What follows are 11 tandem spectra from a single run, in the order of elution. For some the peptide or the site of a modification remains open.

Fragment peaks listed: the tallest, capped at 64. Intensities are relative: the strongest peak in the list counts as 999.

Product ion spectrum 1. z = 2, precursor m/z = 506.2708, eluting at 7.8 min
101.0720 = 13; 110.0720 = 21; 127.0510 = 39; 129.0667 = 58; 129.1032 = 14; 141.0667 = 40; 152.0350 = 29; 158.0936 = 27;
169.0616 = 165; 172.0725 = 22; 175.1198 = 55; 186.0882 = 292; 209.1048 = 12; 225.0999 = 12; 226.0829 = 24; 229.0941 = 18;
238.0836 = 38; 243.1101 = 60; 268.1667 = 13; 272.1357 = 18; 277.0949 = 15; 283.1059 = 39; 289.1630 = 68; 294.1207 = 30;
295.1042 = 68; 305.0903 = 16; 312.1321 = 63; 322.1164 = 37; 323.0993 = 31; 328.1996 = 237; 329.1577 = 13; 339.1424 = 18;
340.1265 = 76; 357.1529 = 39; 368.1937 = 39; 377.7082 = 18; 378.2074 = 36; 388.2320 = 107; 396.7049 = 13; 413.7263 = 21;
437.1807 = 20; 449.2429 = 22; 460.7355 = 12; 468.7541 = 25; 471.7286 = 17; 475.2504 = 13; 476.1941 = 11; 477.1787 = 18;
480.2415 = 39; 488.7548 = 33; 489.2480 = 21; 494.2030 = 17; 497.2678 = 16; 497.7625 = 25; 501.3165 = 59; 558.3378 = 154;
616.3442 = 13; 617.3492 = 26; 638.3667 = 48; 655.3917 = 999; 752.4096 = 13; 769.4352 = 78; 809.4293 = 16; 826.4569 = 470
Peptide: GQGNPGLVNR
How sure: very strong, 99%
Peaks accounted for:
101.0720 = 13 [imm. Q]; 110.0720 = 21 [?]; 127.0510 = 39 [?]; 129.0667 = 58 [?]; 129.1032 = 14 [?]; 141.0667 = 40 [?]; 152.0350 = 29 [?]; 158.0936 = 27 [a2];
169.0616 = 165 [b2-NH3]; 172.0725 = 22 [int. GN]; 175.1198 = 55 [y1]; 186.0882 = 292 [b2]; 209.1048 = 12 [?]; 225.0999 = 12 [b3-H2O]; 226.0829 = 24 [b3-NH3]; 229.0941 = 18 [?];
238.0836 = 38 [?]; 243.1101 = 60 [b3]; 268.1667 = 13 [int. PGL]; 272.1357 = 18 [y2-NH3]; 277.0949 = 15 [?]; 283.1059 = 39 [?]; 289.1630 = 68 [y2]; 294.1207 = 30 [?];
295.1042 = 68 [?]; 305.0903 = 16 [?]; 312.1321 = 63 [?]; 322.1164 = 37 [?]; 323.0993 = 31 [?]; 328.1996 = 237 [y6^2]; 329.1577 = 13 [a4]; 339.1424 = 18 [b4-H2O];
340.1265 = 76 [b4-NH3]; 357.1529 = 39 [b4]; 368.1937 = 39 [?]; 377.7082 = 18 [?]; 378.2074 = 36 [?]; 388.2320 = 107 [y3]; 396.7049 = 13 [?]; 413.7263 = 21 [?];
437.1807 = 20 [b5-NH3]; 449.2429 = 22 [?]; 460.7355 = 12 [?]; 468.7541 = 25 [?]; 471.7286 = 17 [?]; 475.2504 = 13 [?]; 476.1941 = 11 [?]; 477.1787 = 18 [?];
480.2415 = 39 [?]; 488.7548 = 33 [?]; 489.2480 = 21 [?]; 494.2030 = 17 [b6-NH3]; 497.2678 = 16 [p-H2O^2]; 497.7625 = 25 [p-NH3^2]; 501.3165 = 59 [y4]; 558.3378 = 154 [y5];
616.3442 = 13 [?]; 617.3492 = 26 [?]; 638.3667 = 48 [y6-NH3]; 655.3917 = 999 [y6]; 752.4096 = 13 [y7-NH3]; 769.4352 = 78 [y7]; 809.4293 = 16 [y8-NH3]; 826.4569 = 470 [y8]

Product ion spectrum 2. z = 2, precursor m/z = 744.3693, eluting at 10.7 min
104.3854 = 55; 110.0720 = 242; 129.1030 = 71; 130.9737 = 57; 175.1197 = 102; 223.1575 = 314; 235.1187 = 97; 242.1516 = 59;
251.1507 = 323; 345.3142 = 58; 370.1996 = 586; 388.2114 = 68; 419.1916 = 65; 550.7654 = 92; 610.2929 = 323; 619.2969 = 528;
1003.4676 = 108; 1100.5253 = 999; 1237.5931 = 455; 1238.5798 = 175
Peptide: HIHPALVEGDEDR
How sure: strong, 90%
Peaks accounted for:
104.3854 = 55 [?]; 110.0720 = 242 [imm. H]; 129.1030 = 71 [?]; 130.9737 = 57 [?]; 175.1197 = 102 [y1]; 223.1575 = 314 [a2]; 235.1187 = 97 [int. HP]; 242.1516 = 59 [?];
251.1507 = 323 [b2]; 345.3142 = 58 [?]; 370.1996 = 586 [b3-H2O]; 388.2114 = 68 [b3]; 419.1916 = 65 [y3]; 550.7654 = 92 [y10^2]; 610.2929 = 323 [y11-H2O^2]; 619.2969 = 528 [y11^2];
1003.4676 = 108 [y9]; 1100.5253 = 999 [y10]; 1237.5931 = 455 [y11]; 1238.5798 = 175 [?]

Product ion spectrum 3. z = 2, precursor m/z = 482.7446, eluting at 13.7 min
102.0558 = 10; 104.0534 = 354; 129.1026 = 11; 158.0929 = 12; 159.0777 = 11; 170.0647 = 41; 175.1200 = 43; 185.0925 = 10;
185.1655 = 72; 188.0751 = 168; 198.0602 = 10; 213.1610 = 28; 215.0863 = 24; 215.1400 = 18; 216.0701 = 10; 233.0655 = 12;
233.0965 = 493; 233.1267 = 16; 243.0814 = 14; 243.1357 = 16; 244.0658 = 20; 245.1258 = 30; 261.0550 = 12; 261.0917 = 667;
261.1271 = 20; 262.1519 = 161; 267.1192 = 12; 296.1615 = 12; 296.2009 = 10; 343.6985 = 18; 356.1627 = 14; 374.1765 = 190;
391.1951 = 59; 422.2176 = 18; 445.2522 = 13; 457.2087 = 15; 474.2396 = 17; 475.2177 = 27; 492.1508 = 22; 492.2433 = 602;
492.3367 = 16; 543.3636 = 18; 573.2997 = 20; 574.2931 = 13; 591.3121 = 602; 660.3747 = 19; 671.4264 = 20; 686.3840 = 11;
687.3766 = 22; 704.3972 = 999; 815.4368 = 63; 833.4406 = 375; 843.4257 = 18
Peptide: MELVTESR
How sure: very strong, 99%
Peaks accounted for:
102.0558 = 10 [imm. E]; 104.0534 = 354 [imm. M]; 129.1026 = 11 [?]; 158.0929 = 12 [y1-NH3]; 159.0777 = 11 [?]; 170.0647 = 41 [?]; 175.1200 = 43 [y1]; 185.0925 = 10 [?];
185.1655 = 72 [int. LV-CO]; 188.0751 = 168 [?]; 198.0602 = 10 [?]; 213.1610 = 28 [int. LV]; 215.0863 = 24 [?]; 215.1400 = 18 [int. EL-CO]; 216.0701 = 10 [?]; 233.0655 = 12 [?];
233.0965 = 493 [a2]; 233.1267 = 16 [?]; 243.0814 = 14 [b2-H2O]; 243.1357 = 16 [int. EL]; 244.0658 = 20 [?]; 245.1258 = 30 [y2-NH3]; 261.0550 = 12 [?]; 261.0917 = 667 [b2];
261.1271 = 20 [?]; 262.1519 = 161 [y2]; 267.1192 = 12 [?]; 296.1615 = 12 [y5^2]; 296.2009 = 10 [?]; 343.6985 = 18 [y6-H2O^2]; 356.1627 = 14 [b3-H2O]; 374.1765 = 190 [b3];
391.1951 = 59 [y3]; 422.2176 = 18 [?]; 445.2522 = 13 [?]; 457.2087 = 15 [?]; 474.2396 = 17 [?]; 475.2177 = 27 [y4-NH3]; 492.1508 = 22 [?]; 492.2433 = 602 [y4];
492.3367 = 16 [?]; 543.3636 = 18 [?]; 573.2997 = 20 [y5-H2O]; 574.2931 = 13 [b5]; 591.3121 = 602 [y5]; 660.3747 = 19 [?]; 671.4264 = 20 [?]; 686.3840 = 11 [y6-H2O];
687.3766 = 22 [y6-NH3]; 704.3972 = 999 [y6]; 815.4368 = 63 [y7-H2O]; 833.4406 = 375 [y7]; 843.4257 = 18 [?]

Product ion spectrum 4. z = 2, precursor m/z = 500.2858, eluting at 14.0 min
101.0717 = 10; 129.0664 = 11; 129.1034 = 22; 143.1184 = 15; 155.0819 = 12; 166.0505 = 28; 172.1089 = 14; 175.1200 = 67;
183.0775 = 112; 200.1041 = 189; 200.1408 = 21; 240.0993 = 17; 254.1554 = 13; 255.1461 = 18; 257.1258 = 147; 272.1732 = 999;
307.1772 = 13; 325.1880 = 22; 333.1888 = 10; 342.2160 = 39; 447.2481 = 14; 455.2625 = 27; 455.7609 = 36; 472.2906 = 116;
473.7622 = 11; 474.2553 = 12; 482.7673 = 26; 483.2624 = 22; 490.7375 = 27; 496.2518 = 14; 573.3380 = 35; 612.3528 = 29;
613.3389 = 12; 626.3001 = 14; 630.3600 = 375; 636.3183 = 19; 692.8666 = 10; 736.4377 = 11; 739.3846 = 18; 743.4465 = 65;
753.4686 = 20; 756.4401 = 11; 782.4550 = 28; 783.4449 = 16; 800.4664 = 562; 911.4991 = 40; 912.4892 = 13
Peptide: AQGIGTPSLR
How sure: very strong, 99%
Peaks accounted for:
101.0717 = 10 [imm. Q]; 129.0664 = 11 [?]; 129.1034 = 22 [?]; 143.1184 = 15 [?]; 155.0819 = 12 [?]; 166.0505 = 28 [?]; 172.1089 = 14 [a2]; 175.1200 = 67 [y1];
183.0775 = 112 [b2-NH3]; 200.1041 = 189 [b2]; 200.1408 = 21 [?]; 240.0993 = 17 [b3-NH3]; 254.1554 = 13 [?]; 255.1461 = 18 [?]; 257.1258 = 147 [b3]; 272.1732 = 999 [?];
307.1772 = 13 [?]; 325.1880 = 22 [?]; 333.1888 = 10 [?]; 342.2160 = 39 [?]; 447.2481 = 14 [?]; 455.2625 = 27 [y4-NH3]; 455.7609 = 36 [y9-H2O^2]; 472.2906 = 116 [y4];
473.7622 = 11 [?]; 474.2553 = 12 [?]; 482.7673 = 26 [?]; 483.2624 = 22 [?]; 490.7375 = 27 [?]; 496.2518 = 14 [?]; 573.3380 = 35 [y5]; 612.3528 = 29 [y6-H2O];
613.3389 = 12 [y6-NH3]; 626.3001 = 14 [?]; 630.3600 = 375 [y6]; 636.3183 = 19 [?]; 692.8666 = 10 [?]; 736.4377 = 11 [?]; 739.3846 = 18 [?]; 743.4465 = 65 [y7];
753.4686 = 20 [?]; 756.4401 = 11 [?]; 782.4550 = 28 [y8-H2O]; 783.4449 = 16 [y8-NH3]; 800.4664 = 562 [y8]; 911.4991 = 40 [y9-NH3]; 912.4892 = 13 [?]

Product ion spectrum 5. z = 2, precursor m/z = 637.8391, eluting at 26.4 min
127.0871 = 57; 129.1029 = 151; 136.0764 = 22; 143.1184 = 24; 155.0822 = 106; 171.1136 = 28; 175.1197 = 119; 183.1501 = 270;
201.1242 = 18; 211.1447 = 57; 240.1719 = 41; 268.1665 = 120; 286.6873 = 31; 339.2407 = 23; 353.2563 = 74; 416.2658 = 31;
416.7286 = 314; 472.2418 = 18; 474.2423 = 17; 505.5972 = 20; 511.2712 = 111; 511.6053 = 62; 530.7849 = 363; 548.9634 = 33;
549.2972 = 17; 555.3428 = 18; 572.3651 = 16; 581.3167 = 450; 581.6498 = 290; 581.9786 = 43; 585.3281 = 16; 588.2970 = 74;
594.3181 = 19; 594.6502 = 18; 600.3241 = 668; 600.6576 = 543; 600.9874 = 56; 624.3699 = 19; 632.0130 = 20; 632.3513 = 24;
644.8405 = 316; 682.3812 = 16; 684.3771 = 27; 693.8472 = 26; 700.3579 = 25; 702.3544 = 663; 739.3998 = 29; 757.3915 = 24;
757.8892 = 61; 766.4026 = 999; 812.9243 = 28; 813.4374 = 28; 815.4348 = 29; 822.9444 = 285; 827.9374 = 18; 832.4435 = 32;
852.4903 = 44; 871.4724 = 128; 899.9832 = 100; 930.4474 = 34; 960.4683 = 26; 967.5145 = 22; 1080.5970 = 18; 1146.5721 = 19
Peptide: unknown
Part of the spectrum fits: LGPIKDLDLDMERGAIR/3 at m/z 638.02, with b2 171.1136, y1 175.1197, b3 268.1665, y5 572.3651, b6 624.3699, y7 832.4435, b10 1080.5970

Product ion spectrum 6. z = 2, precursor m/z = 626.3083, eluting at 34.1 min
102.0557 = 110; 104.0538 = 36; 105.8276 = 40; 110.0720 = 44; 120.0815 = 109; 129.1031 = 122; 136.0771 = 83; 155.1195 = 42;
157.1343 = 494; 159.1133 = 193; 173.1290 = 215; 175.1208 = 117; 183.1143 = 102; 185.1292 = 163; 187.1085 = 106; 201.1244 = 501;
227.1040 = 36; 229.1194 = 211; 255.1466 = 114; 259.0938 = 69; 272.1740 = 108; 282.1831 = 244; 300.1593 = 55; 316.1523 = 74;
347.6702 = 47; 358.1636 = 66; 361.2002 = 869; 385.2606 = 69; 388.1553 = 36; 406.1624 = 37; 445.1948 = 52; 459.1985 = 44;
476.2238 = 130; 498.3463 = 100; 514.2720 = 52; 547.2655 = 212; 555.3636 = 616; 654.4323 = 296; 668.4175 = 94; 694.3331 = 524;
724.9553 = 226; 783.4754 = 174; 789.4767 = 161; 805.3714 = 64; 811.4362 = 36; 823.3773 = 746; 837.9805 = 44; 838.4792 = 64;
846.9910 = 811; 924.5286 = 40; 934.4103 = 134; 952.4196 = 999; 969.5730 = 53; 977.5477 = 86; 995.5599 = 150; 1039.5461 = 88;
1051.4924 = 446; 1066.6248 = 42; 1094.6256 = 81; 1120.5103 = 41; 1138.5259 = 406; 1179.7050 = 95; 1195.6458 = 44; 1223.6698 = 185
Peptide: LSVEEFADWR
How sure: very strong, 99%
Peaks accounted for:
102.0557 = 110 [imm. E]; 104.0538 = 36 [?]; 105.8276 = 40 [?]; 110.0720 = 44 [?]; 120.0815 = 109 [imm. F]; 129.1031 = 122 [?]; 136.0771 = 83 [?]; 155.1195 = 42 [?];
157.1343 = 494 [?]; 159.1133 = 193 [int. SV-CO]; 173.1290 = 215 [a2]; 175.1208 = 117 [y1]; 183.1143 = 102 [b2-H2O]; 185.1292 = 163 [?]; 187.1085 = 106 [int. SV]; 201.1244 = 501 [b2];
227.1040 = 36 [?]; 229.1194 = 211 [int. VE]; 255.1466 = 114 [?]; 259.0938 = 69 [int. EE]; 272.1740 = 108 [?]; 282.1831 = 244 [b3-H2O]; 300.1593 = 55 [?]; 316.1523 = 74 [int. SVE];
347.6702 = 47 [y5^2]; 358.1636 = 66 [int. VEE]; 361.2002 = 869 [y2]; 385.2606 = 69 [?]; 388.1553 = 36 [int. EEF-H2O]; 406.1624 = 37 [int. EEF]; 445.1948 = 52 [int. SVEE]; 459.1985 = 44 [y3-NH3];
476.2238 = 130 [y3]; 498.3463 = 100 [?]; 514.2720 = 52 [?]; 547.2655 = 212 [y4]; 555.3636 = 616 [?]; 654.4323 = 296 [?]; 668.4175 = 94 [?]; 694.3331 = 524 [y5];
724.9553 = 226 [?]; 783.4754 = 174 [?]; 789.4767 = 161 [?]; 805.3714 = 64 [y6-H2O]; 811.4362 = 36 [?]; 823.3773 = 746 [y6]; 837.9805 = 44 [?]; 838.4792 = 64 [?];
846.9910 = 811 [?]; 924.5286 = 40 [?]; 934.4103 = 134 [y7-H2O]; 952.4196 = 999 [y7]; 969.5730 = 53 [?]; 977.5477 = 86 [?]; 995.5599 = 150 [?]; 1039.5461 = 88 [?];
1051.4924 = 446 [y8]; 1066.6248 = 42 [?]; 1094.6256 = 81 [?]; 1120.5103 = 41 [y9-H2O]; 1138.5259 = 406 [y9]; 1179.7050 = 95 [?]; 1195.6458 = 44 [?]; 1223.6698 = 185 [?]

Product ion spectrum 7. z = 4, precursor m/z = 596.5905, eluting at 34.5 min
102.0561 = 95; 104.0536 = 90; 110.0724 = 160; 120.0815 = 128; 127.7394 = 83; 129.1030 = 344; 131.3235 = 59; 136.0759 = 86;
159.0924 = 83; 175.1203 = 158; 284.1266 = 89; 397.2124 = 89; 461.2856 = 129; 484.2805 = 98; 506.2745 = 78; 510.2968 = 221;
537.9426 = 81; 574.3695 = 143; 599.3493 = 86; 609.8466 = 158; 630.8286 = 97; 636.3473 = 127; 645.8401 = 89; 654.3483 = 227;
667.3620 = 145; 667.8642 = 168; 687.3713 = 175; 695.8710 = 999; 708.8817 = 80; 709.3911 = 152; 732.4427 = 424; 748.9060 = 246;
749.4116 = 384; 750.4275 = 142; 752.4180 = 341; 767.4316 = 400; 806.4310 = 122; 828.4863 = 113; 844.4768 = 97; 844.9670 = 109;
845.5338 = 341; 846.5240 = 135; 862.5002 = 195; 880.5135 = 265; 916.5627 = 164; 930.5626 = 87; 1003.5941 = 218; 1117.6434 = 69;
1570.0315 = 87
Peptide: EKPDALLILGDTNSALSAISAKR
How sure: very strong, 99%
Peaks accounted for:
102.0561 = 95 [a1]; 104.0536 = 90 [?]; 110.0724 = 160 [?]; 120.0815 = 128 [?]; 127.7394 = 83 [?]; 129.1030 = 344 [?]; 131.3235 = 59 [?]; 136.0759 = 86 [?];
159.0924 = 83 [?]; 175.1203 = 158 [y1]; 284.1266 = 89 [int. PDA]; 397.2124 = 89 [int. PDAL]; 461.2856 = 129 [y4]; 484.2805 = 98 [?]; 506.2745 = 78 [?]; 510.2968 = 221 [int. PDALL];
537.9426 = 81 [?]; 574.3695 = 143 [y5]; 599.3493 = 86 [?]; 609.8466 = 158 [y12^2]; 630.8286 = 97 [?]; 636.3473 = 127 [b6-H2O]; 645.8401 = 89 [?]; 654.3483 = 227 [b6];
667.3620 = 145 [y13^2]; 667.8642 = 168 [y13^2+i]; 687.3713 = 175 [?]; 695.8710 = 999 [y14^2]; 708.8817 = 80 [?]; 709.3911 = 152 [y21^3]; 732.4427 = 424 [y7]; 748.9060 = 246 [?];
749.4116 = 384 [b7-H2O]; 750.4275 = 142 [?]; 752.4180 = 341 [y15^2]; 767.4316 = 400 [b7]; 806.4310 = 122 [?]; 828.4863 = 113 [y8-NH3]; 844.4768 = 97 [?]; 844.9670 = 109 [?];
845.5338 = 341 [y8]; 846.5240 = 135 [?]; 862.5002 = 195 [b8-H2O]; 880.5135 = 265 [b8]; 916.5627 = 164 [y9]; 930.5626 = 87 [?]; 1003.5941 = 218 [y10]; 1117.6434 = 69 [y11];
1570.0315 = 87 [?]

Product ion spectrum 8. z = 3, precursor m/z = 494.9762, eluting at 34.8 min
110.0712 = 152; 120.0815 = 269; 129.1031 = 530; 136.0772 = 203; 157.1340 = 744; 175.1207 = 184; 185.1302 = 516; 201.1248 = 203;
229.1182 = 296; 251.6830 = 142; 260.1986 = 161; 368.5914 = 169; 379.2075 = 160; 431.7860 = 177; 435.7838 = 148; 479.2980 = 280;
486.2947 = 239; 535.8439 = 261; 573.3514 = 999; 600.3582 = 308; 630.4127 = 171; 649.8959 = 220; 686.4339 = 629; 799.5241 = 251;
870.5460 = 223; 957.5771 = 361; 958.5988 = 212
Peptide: ALVELSALLGGVGKR
How sure: very strong, 99%
Peaks accounted for:
110.0712 = 152 [?]; 120.0815 = 269 [?]; 129.1031 = 530 [?]; 136.0772 = 203 [?]; 157.1340 = 744 [a2]; 175.1207 = 184 [y1]; 185.1302 = 516 [b2]; 201.1248 = 203 [int. LS];
229.1182 = 296 [int. VE]; 251.6830 = 142 [?]; 260.1986 = 161 [?]; 368.5914 = 169 [?]; 379.2075 = 160 [?]; 431.7860 = 177 [?]; 435.7838 = 148 [y9^2]; 479.2980 = 280 [y10^2];
486.2947 = 239 [?]; 535.8439 = 261 [y11^2]; 573.3514 = 999 [y6]; 600.3582 = 308 [y12^2]; 630.4127 = 171 [?]; 649.8959 = 220 [y13^2]; 686.4339 = 629 [y7]; 799.5241 = 251 [y8];
870.5460 = 223 [y9]; 957.5771 = 361 [y10]; 958.5988 = 212 [?]

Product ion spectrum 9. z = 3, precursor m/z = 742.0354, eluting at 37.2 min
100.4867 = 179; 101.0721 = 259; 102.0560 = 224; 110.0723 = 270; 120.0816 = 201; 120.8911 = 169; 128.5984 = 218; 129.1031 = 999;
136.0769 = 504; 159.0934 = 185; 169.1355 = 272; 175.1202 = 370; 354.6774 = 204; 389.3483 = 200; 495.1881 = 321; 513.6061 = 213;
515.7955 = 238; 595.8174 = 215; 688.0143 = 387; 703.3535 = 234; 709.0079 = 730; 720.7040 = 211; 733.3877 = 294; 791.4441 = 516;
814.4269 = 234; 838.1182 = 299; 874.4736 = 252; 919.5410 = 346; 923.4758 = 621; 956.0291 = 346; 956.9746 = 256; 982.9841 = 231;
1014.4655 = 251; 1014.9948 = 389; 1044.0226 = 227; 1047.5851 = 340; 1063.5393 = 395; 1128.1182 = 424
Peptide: VPDNSDMM(ox)TAVQKFENLLR
How sure: moderate, 65%
Could also be: VPDNSDM(ox)MTAVQKFENLLR (very weak, 25%)
Peaks accounted for for the leading candidate:
100.4867 = 179 [?]; 101.0721 = 259 [imm. Q]; 102.0560 = 224 [imm. E]; 110.0723 = 270 [?]; 120.0816 = 201 [imm. F]; 120.8911 = 169 [?]; 128.5984 = 218 [?]; 129.1031 = 999 [?];
136.0769 = 504 [?]; 159.0934 = 185 [?]; 169.1355 = 272 [a2]; 175.1202 = 370 [y1]; 354.6774 = 204 [?]; 389.3483 = 200 [?]; 495.1881 = 321 [?]; 513.6061 = 213 [?];
515.7955 = 238 [y8-NH3^2]; 595.8174 = 215 [?]; 688.0143 = 387 [?]; 703.3535 = 234 [?]; 709.0079 = 730 [y18^3]; 720.7040 = 211 [p-CH4SO^3]; 733.3877 = 294 [y12^2]; 791.4441 = 516 [y6];
814.4269 = 234 [?]; 838.1182 = 299 [?]; 874.4736 = 252 [?]; 919.5410 = 346 [y7]; 923.4758 = 621 [?]; 956.0291 = 346 [?]; 956.9746 = 256 [y16^2]; 982.9841 = 231 [?];
1014.4655 = 251 [y17^2]; 1014.9948 = 389 [?]; 1044.0226 = 227 [?]; 1047.5851 = 340 [y8]; 1063.5393 = 395 [?]; 1128.1182 = 424 [?]

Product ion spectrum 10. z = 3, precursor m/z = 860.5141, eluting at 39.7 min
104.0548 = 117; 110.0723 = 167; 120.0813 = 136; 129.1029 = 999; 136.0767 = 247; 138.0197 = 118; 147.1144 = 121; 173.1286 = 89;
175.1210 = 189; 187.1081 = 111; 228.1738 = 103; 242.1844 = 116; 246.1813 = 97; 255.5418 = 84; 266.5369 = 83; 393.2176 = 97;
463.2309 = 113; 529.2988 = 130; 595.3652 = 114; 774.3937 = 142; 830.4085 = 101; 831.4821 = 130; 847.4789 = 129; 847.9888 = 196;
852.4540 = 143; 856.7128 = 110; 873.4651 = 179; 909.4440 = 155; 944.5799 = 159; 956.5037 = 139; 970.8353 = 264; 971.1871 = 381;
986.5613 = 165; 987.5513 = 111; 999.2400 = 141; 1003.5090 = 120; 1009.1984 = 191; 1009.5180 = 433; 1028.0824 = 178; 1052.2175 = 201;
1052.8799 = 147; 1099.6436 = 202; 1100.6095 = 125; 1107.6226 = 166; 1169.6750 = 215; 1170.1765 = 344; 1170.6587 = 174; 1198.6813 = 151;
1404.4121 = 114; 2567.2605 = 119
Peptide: LKANVGDIVTIEKVLLVEQDGVVK
How sure: strong, 90%
Peaks accounted for:
104.0548 = 117 [?]; 110.0723 = 167 [?]; 120.0813 = 136 [?]; 129.1029 = 999 [y1-H2O]; 136.0767 = 247 [?]; 138.0197 = 118 [?]; 147.1144 = 121 [y1]; 173.1286 = 89 [y3^2];
175.1210 = 189 [?]; 187.1081 = 111 [?]; 228.1738 = 103 [?]; 242.1844 = 116 [b2]; 246.1813 = 97 [y2]; 255.5418 = 84 [?]; 266.5369 = 83 [?]; 393.2176 = 97 [?];
463.2309 = 113 [?]; 529.2988 = 130 [?]; 595.3652 = 114 [?]; 774.3937 = 142 [y7]; 830.4085 = 101 [?]; 831.4821 = 130 [?]; 847.4789 = 129 [?]; 847.9888 = 196 [?];
852.4540 = 143 [?]; 856.7128 = 110 [?]; 873.4651 = 179 [y8]; 909.4440 = 155 [?]; 944.5799 = 159 [?]; 956.5037 = 139 [?]; 970.8353 = 264 [?]; 971.1871 = 381 [?];
986.5613 = 165 [y9]; 987.5513 = 111 [?]; 999.2400 = 141 [?]; 1003.5090 = 120 [?]; 1009.1984 = 191 [?]; 1009.5180 = 433 [?]; 1028.0824 = 178 [?]; 1052.2175 = 201 [?];
1052.8799 = 147 [?]; 1099.6436 = 202 [y10]; 1100.6095 = 125 [?]; 1107.6226 = 166 [b11-NH3]; 1169.6750 = 215 [y22^2]; 1170.1765 = 344 [y22^2+i]; 1170.6587 = 174 [?]; 1198.6813 = 151 [y11];
1404.4121 = 114 [?]; 2567.2605 = 119 [?]

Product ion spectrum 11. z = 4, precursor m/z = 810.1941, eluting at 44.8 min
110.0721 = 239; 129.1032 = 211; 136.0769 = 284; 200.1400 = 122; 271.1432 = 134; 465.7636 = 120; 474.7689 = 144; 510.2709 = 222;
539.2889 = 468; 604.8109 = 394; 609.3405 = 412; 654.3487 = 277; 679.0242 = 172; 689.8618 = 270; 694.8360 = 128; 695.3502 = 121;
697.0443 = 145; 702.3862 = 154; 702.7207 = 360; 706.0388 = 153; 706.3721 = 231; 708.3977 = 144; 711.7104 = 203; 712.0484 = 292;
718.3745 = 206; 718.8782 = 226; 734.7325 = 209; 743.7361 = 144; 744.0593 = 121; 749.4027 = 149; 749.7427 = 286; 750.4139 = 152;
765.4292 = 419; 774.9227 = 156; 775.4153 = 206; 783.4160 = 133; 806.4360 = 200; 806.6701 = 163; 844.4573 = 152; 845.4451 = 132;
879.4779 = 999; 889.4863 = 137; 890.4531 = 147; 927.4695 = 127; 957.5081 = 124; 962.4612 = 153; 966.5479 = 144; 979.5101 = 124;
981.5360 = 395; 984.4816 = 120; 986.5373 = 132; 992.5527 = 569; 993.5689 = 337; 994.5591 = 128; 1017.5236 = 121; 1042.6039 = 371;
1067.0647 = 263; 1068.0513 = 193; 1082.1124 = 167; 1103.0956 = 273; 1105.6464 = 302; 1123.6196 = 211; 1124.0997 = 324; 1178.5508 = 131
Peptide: RIETPLTHEMVAGLKAGDNVLINGVVYTAR
How sure: very strong, 99%
Peaks accounted for:
110.0721 = 239 [imm. H]; 129.1032 = 211 [?]; 136.0769 = 284 [imm. Y]; 200.1400 = 122 [int. KA]; 271.1432 = 134 [int. NGV]; 465.7636 = 120 [b8-H2O^2]; 474.7689 = 144 [b8^2]; 510.2709 = 222 [y4];
539.2889 = 468 [b9^2]; 604.8109 = 394 [b10^2]; 609.3405 = 412 [y5]; 654.3487 = 277 [b11^2]; 679.0242 = 172 [?]; 689.8618 = 270 [b12^2]; 694.8360 = 128 [?]; 695.3502 = 121 [?];
697.0443 = 145 [?]; 702.3862 = 154 [?]; 702.7207 = 360 [?]; 706.0388 = 153 [?]; 706.3721 = 231 [?]; 708.3977 = 144 [y6]; 711.7104 = 203 [b20^3]; 712.0484 = 292 [b20^3+i];
718.3745 = 206 [b13^2]; 718.8782 = 226 [b13^2+i]; 734.7325 = 209 [?]; 743.7361 = 144 [?]; 744.0593 = 121 [?]; 749.4027 = 149 [b21^3]; 749.7427 = 286 [b21^3+i]; 750.4139 = 152 [?];
765.4292 = 419 [y7]; 774.9227 = 156 [b14^2]; 775.4153 = 206 [?]; 783.4160 = 133 [?]; 806.4360 = 200 [?]; 806.6701 = 163 [?]; 844.4573 = 152 [?]; 845.4451 = 132 [?];
879.4779 = 999 [y8]; 889.4863 = 137 [?]; 890.4531 = 147 [?]; 927.4695 = 127 [?]; 957.5081 = 124 [?]; 962.4612 = 153 [?]; 966.5479 = 144 [?]; 979.5101 = 124 [?];
981.5360 = 395 [?]; 984.4816 = 120 [?]; 986.5373 = 132 [?]; 992.5527 = 569 [y9]; 993.5689 = 337 [?]; 994.5591 = 128 [?]; 1017.5236 = 121 [b19^2]; 1042.6039 = 371 [?];
1067.0647 = 263 [b20^2]; 1068.0513 = 193 [?]; 1082.1124 = 167 [?]; 1103.0956 = 273 [?]; 1105.6464 = 302 [y10]; 1123.6196 = 211 [b21^2]; 1124.0997 = 324 [?]; 1178.5508 = 131 [?]

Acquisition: The sample was prepared from Acididesulfobacillus acetoxydans. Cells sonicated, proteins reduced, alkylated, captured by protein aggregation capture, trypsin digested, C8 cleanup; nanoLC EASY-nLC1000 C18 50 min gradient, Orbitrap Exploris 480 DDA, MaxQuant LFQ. Sample conditions: strain: DSM 29876; material: cells; medium: anoxic basal medium with glycerol and yeast extract; time: mid-exponential phase; treatment: nitrate as electron acceptor (20 mM nitrate). Proteolytic enzyme: trypsin. Run on Orbitrap Exploris 480, fragmented with HCD.